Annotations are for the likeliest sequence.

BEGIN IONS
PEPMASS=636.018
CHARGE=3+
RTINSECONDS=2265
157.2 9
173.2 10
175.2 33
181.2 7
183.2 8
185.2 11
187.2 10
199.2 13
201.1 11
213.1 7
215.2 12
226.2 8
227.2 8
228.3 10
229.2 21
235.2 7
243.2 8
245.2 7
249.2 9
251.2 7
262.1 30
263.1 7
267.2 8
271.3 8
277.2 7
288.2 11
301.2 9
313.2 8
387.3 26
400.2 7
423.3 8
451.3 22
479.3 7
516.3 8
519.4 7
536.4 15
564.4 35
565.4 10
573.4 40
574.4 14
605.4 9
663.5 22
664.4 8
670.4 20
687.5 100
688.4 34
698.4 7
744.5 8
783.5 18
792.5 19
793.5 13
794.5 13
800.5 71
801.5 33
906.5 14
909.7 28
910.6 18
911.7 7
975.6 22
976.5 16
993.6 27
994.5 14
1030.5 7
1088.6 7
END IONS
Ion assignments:
m/z 687.5: y6
m/z 800.5: y7
m/z 573.4: y5
m/z 564.4: b5
m/z 688.4: y6 isotope
m/z 801.5: y7 isotope
m/z 175.2: y1
m/z 993.6: b9
m/z 387.3: y3
m/z 451.3: b4
m/z 975.6: b9-H2O
m/z 663.5: b6
m/z 670.4: y6-NH3
m/z 792.5: b7
m/z 783.5: y7-NH3
m/z 976.5: b9-H2O isotope
m/z 536.4: a5
m/z 994.5: b9 isotope
m/z 574.4: y5 isotope
m/z 906.5: b8
m/z 185.2: b2
m/z 288.2: y2
m/z 565.4: b5 isotope
m/z 157.2: a2 or y1-H2O
m/z 271.3: y2-NH3
m/z 226.2: b4++
m/z 664.4: b6 isotope
m/z 516.3: y4
m/z 423.3: a4
m/z 1088.6: b10-H2O
Interpretation: LAEHIVENSLLNGEVIR, probability 0.99
PTMs: none
Theoretical neutral mass: 1905.0320 Da
Share of listed intensity explained: 66%
Cleavages seen: 14 of 16

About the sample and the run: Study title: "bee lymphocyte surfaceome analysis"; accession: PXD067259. The sample was taken from Apis mellifera. Sample conditions: material: hemocytes; extract: cell-surface tryptic shaving peptides. The digesting enzyme was trypsin. Instrument used: Orbitrap Exploris 240. Fragmentation used: HCD. MS2 resolution: low (0.5 m/z tolerance).